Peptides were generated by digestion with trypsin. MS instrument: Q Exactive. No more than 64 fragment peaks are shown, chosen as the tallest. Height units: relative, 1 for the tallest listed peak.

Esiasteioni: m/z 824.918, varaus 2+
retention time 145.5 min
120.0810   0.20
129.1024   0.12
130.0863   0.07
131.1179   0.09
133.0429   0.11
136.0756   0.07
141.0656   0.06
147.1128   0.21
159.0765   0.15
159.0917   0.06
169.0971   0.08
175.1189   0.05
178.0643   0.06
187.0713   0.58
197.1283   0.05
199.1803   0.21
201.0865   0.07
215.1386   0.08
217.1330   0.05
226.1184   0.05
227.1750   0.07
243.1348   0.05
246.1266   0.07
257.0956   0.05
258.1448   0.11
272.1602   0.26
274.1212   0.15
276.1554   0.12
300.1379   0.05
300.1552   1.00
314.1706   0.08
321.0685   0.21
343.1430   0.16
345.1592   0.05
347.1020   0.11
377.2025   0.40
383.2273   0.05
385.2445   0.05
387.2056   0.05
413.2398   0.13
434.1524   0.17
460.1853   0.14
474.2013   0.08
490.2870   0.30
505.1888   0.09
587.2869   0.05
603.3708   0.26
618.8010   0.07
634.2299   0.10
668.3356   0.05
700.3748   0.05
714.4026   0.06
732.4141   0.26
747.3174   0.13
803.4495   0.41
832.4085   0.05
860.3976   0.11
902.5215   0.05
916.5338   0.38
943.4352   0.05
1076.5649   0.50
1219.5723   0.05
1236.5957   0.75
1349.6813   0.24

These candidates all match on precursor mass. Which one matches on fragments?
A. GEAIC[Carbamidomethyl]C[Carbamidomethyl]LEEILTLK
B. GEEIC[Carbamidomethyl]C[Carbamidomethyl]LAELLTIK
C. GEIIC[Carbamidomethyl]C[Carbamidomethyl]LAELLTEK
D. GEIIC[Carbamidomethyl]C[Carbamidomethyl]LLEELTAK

C
The b and y ions that match come to 2 for A, 2 for B, 15 for C and 10 for D.

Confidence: 0.99
Ion assignments:
mz,ion
147.1128,y1
276.1554,y2
377.2025,y3
490.2870,y4
603.3708,y5
732.4141,y6
803.4495,y7
916.5338,y8
1076.5649,y9
1236.5957,y10
618.8010,y10++
1349.6813,y11
187.0713,b2
300.1552,b3
413.2398,b4
129.1024,y1-H2O
130.0863,y1-NH3
258.1448,y2-H2O
714.4026,y6-H2O
1219.5723,y10-NH3
159.0765,a2
272.1602,a3
385.2445,a4
197.1283,int. LT-H2O
199.1803,int. II-CO
201.0865,int. AE
215.1386,int. LT
227.1750,int. II
243.1348,int. EI
246.1266,int. IC[Carbamidomethyl]-CO
274.1212,int. IC[Carbamidomethyl]
314.1706,int. LAE
321.0685,int. C[Carbamidomethyl]C[Carbamidomethyl]
345.1592,int. C[Carbamidomethyl]LA
387.2056,int. IIC[Carbamidomethyl]
434.1524,int. IC[Carbamidomethyl]C[Carbamidomethyl]
474.2013,int. C[Carbamidomethyl]LAE
505.1888,int. C[Carbamidomethyl]C[Carbamidomethyl]LA
133.0429,immonium C(cam)